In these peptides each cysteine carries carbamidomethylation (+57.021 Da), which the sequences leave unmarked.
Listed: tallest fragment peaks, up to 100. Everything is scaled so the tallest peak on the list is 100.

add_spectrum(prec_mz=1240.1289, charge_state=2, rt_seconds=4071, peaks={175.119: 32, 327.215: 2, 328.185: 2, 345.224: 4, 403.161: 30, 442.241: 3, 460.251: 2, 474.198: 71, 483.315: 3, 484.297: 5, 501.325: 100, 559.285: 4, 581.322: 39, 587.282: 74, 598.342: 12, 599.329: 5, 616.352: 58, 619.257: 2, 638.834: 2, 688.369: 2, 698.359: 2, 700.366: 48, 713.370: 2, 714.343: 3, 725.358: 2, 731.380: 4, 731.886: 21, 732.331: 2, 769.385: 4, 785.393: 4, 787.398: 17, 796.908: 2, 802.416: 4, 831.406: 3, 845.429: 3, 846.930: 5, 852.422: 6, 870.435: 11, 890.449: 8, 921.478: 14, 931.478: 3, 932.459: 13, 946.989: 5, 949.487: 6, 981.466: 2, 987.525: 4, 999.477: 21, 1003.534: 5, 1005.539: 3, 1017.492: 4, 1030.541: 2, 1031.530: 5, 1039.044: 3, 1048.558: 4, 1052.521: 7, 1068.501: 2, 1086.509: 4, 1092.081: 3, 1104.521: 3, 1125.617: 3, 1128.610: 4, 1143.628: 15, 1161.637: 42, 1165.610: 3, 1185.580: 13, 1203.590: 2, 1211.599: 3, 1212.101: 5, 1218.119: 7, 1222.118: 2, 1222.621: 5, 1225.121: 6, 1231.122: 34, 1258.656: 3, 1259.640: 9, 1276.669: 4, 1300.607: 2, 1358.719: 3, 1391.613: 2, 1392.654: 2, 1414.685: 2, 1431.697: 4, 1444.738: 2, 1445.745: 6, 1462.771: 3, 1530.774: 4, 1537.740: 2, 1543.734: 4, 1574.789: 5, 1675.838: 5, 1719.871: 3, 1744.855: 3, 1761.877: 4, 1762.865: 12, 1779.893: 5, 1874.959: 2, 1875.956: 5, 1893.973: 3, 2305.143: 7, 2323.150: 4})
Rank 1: [Gln->pyro-Glu]-QYQALLSTESVDLVFADDGIRR (confidence 99%)
Modifications: cyclisation to pyroglutamate on the N-terminus
Chemical formula: C109H171N29O37
Theoretical neutral mass: 2478.2391 Da
Mass error: +1.7 ppm
Species: Cupriavidus necator
Ion assignments:
175.12  y1
327.22  int. GIR
328.19  int. VDL
403.16  b3
442.24  int. DGIR
474.20  b4
483.32  y4-H2O
484.30  y4-NH3
501.33  y4
559.29  a5
587.28  b5
598.34  y5-H2O
599.33  y5-NH3
616.35  y5
638.83  y11^2+
688.37  y12^2+
700.37  b6
713.37  y6-H2O
731.38  y6
731.89  y13^2+
769.39  b7-H2O
785.39  y7-NH3
787.40  b7
802.42  y7
846.93  y15^2+
870.44  b8-H2O
890.45  y16^2+
931.48  y8-H2O
932.46  y8-NH3
946.99  y17^2+
949.49  y8
999.48  b9-H2O
1003.53  y18^2+
1017.49  b9
1030.54  y9-H2O
1031.53  y9-NH3
1039.04  y19^2+
1048.56  y9
1086.51  b10-H2O
1104.52  b10
1143.63  y10-H2O
1161.64  y10
1185.58  b11-H2O
1203.59  b11
1231.12  precursor-H2O^2+
1258.66  y11-H2O
1259.64  y11-NH3
1276.67  y11
1300.61  b12-H2O
1414.69  b13-NH3
1431.70  b13
1445.75  y13-NH3
1462.77  y13
1530.77  b14
1574.79  y14-NH3
1675.84  y15-NH3
1761.88  y16-H2O
1762.87  y16-NH3
1779.89  y16
1874.96  y17-H2O
1875.96  y17-NH3
2305.14  b21

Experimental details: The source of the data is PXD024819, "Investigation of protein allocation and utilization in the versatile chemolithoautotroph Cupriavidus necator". Sampled organism(s): Cupriavidus necator H16. Sample details: strain: H16 (DSM 428); genome: GCA_000009285.2; material: whole cells; setting: chemostat steady state; medium: minimal medium, ammonium limitation (fructose carbon source); dilution rate: 0.20 per hour. The peptides result from digestion with trypsin. Mass spectrometer: Q Exactive HF. Fragmentation method: HCD.